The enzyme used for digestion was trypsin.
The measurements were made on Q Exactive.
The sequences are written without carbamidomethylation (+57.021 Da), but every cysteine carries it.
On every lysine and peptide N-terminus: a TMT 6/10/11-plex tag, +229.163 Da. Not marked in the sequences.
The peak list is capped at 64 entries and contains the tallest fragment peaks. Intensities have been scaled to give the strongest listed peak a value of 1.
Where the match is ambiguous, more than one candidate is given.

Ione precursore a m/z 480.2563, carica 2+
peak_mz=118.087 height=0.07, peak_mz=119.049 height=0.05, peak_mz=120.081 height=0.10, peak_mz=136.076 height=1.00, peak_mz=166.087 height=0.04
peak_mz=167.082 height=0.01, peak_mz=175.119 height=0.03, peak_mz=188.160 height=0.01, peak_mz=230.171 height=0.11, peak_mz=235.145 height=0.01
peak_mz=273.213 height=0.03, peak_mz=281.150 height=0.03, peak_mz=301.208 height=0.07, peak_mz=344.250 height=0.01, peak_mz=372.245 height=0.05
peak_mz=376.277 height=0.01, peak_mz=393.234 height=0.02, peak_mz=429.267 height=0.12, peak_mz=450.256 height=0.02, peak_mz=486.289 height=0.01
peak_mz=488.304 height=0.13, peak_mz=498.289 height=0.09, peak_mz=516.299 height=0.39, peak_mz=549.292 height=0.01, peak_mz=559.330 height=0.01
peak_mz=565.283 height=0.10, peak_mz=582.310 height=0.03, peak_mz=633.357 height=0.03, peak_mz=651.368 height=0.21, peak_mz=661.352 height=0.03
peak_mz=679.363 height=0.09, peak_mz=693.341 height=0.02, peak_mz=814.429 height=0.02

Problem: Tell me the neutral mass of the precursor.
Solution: The neutral mass is 958.498 Da, from (m/z − 1.00728) × 2.

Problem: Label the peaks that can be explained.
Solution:
y1 +V 118.09
y2 +Y 281.15
b1 +A 301.21
b2 +A 372.25
b3 +G 429.27
b4 +S 516.30
b5 +Y 679.36
b4-18 498.29
b5-18 661.35
a1 273.21
a2 344.25
a4 488.30
a5 651.37
Imm-Y 136.08
cleaved tag 230.17

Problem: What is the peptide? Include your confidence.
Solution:
1. AAGSYYV | near certain

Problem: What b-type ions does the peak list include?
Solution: b1, b2, b3, b4 and b5.

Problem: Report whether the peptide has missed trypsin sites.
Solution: Count: 0.

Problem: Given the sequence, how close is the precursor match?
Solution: We calculate m/z 480.2554, so the error is +1.8 ppm.